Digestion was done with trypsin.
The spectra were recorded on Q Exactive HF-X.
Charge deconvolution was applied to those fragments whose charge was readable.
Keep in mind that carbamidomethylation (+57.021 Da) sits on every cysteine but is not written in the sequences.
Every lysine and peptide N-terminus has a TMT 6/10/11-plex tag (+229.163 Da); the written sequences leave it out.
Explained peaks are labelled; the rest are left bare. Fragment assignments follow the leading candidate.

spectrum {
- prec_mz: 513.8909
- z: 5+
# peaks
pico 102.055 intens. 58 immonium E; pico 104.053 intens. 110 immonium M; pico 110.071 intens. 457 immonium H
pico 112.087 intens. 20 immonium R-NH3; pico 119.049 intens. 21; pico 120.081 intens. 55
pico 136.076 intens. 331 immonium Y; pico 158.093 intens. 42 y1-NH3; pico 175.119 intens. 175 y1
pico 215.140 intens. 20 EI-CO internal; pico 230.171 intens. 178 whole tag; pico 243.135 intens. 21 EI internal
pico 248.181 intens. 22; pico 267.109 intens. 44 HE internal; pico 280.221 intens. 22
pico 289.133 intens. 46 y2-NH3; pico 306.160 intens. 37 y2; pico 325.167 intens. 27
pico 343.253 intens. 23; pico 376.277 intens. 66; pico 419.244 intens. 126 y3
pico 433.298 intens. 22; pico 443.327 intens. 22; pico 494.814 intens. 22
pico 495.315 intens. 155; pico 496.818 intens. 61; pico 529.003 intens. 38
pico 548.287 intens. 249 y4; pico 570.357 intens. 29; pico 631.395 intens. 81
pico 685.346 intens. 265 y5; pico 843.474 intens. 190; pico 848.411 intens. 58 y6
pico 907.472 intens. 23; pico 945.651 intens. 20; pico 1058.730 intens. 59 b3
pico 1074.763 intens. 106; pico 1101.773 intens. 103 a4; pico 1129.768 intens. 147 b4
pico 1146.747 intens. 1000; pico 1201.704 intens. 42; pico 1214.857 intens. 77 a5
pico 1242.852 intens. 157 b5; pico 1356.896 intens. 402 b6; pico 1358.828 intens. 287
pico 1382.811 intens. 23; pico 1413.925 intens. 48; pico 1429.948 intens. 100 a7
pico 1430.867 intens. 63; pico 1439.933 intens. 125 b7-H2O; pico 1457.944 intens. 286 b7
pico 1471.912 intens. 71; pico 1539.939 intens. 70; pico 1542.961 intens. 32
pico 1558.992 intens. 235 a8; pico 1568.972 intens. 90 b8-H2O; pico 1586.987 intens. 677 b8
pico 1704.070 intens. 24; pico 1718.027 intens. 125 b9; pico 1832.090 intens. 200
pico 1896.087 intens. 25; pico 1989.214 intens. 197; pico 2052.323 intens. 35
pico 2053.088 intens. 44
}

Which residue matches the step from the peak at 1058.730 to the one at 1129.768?
For a gap of 71.038, the match is alanine (A), with residue mass 71.037.

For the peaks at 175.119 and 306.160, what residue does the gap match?
Gap: 131.041 | Match: methionine (M) | Residue mass: 131.040

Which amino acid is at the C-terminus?
Arginine, written R.

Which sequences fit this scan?
KKNAINTEMYHEIMR [99%]

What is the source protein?
Enoyl-CoA delta isomerase 2 (ECI2, O75521), residues 160 to 174.

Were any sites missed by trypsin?
Uncut after K1 and K2; total 2.

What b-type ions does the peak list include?
b3, b4, b5, b6, b7, b8 and b9.